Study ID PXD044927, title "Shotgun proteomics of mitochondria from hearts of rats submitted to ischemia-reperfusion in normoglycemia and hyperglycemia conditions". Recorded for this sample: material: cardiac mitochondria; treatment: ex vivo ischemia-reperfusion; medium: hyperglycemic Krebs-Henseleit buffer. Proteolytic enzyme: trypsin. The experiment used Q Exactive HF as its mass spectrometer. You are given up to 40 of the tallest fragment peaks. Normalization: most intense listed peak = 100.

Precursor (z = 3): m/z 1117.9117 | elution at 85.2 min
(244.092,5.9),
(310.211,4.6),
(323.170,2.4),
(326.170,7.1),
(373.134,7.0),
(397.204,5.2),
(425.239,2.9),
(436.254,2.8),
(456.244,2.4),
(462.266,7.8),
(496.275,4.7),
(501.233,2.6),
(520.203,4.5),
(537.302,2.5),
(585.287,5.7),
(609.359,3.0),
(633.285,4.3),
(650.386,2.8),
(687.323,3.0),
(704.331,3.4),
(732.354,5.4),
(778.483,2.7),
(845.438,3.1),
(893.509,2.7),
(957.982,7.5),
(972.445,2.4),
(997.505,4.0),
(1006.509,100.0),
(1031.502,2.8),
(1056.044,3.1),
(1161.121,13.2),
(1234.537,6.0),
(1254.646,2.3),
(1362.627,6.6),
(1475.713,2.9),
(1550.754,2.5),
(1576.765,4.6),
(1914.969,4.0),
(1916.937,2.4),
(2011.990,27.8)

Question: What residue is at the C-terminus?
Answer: R (arginine).

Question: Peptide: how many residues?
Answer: Its length is 29 residues.

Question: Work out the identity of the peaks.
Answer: internal-DQ 244.092; internal-PLV 310.211; internal-PPQ 323.170; internal-DPL 326.170; internal-DQE 373.134; internal-DPLV 425.239; internal-PPQL 436.254; b4 456.244; y4 462.266; internal-DQEF 520.203; internal-PPQLT 537.302; b5 585.287; internal-PPQLTI 650.386; b6 732.354; b7 845.438; y16^2 957.982; y8 972.445; y17-H2O^2 997.505; y17^2 1006.509; b9 1031.502; y18^2 1056.044; y20^2 1161.121; y10 1234.537; y11 1362.627; y12 1475.713; y13 1576.765; y16 1914.969

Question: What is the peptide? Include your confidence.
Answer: LVDQEFLADPLVPPQLTIKDFYMTDSISR
Estimated confidence: 99%

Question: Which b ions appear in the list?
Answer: b4, b5, b6, b7 and b9.

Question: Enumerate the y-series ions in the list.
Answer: y4, y8, y10, y11, y12, y13, y16, y17, y18 and y20.